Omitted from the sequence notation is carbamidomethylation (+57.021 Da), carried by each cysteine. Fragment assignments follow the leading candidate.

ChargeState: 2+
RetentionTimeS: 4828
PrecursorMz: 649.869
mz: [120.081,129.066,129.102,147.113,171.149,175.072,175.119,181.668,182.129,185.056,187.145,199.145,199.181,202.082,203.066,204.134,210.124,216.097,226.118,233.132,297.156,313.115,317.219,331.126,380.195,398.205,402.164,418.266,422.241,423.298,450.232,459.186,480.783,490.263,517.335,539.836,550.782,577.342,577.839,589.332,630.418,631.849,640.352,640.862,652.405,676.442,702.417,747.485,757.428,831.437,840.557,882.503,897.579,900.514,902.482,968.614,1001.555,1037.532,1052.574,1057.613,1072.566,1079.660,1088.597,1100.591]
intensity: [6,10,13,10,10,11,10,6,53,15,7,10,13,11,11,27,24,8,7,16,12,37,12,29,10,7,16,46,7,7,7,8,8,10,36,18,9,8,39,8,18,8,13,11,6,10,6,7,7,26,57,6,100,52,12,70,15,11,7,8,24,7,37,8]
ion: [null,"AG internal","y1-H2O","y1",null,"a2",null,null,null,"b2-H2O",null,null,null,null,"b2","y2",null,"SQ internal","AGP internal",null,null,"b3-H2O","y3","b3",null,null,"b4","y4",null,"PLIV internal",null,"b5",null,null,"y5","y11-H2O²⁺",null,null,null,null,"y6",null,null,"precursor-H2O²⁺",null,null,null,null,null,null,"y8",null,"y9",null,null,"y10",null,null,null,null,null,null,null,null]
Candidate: DSQAGPLIVTIGK
Chance of being right: 0.99
Mods: none
Chemical formula: C57H99N15O19
Monoisotopic mass: 1297.7242 Da
Matched intensity: 51%
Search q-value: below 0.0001
Organism: Mycobacterium tuberculosis
Observed mass: 1297.723 Da

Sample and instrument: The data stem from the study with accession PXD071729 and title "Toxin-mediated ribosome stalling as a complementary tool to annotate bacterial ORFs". Sample organism: Mycobacterium tuberculosis H37Rv. Digestion of the proteins employed trypsin. Acquired on Orbitrap Eclipse.